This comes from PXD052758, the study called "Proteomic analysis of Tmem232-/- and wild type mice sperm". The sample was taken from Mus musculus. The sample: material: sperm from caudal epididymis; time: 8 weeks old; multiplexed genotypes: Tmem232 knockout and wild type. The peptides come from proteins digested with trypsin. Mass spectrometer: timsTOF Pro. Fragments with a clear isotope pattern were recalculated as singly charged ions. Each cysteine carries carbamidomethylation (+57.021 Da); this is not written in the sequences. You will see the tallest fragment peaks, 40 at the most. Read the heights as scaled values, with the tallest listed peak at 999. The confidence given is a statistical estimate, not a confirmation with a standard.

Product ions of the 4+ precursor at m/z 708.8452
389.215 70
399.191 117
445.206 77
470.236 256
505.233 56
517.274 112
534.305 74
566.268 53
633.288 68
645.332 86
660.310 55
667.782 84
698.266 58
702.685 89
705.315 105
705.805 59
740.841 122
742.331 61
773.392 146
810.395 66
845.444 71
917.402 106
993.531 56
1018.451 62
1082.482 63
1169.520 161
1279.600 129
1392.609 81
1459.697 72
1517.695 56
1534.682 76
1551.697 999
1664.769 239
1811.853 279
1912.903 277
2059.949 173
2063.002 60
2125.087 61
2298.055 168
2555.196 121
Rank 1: LFQQQQFTFIAALEHCREN(deam)AHDK
Conf.: medium
Next best: LFQQQQFTFIAALEHCR(cit)ENAHDK [very low]
Same sequence; the site is what is uncertain.
From protein: Sperm acrosome-associated protein 9 (Spaca9, Q7TPM5) | Protein positions: 17-39 | Species: Mus musculus
Fragment matches (top candidate):
389.22  b3
399.19  y3
470.24  y4
517.27  b4
645.33  b5
705.32  y11^2
740.84  y12^2
773.39  b6
1392.61  y11-17
1534.68  y13-17
1551.70  y13
1664.77  y14
1811.85  y15
1912.90  y16
2059.95  y17
2298.06  y19-18
2555.20  y21-17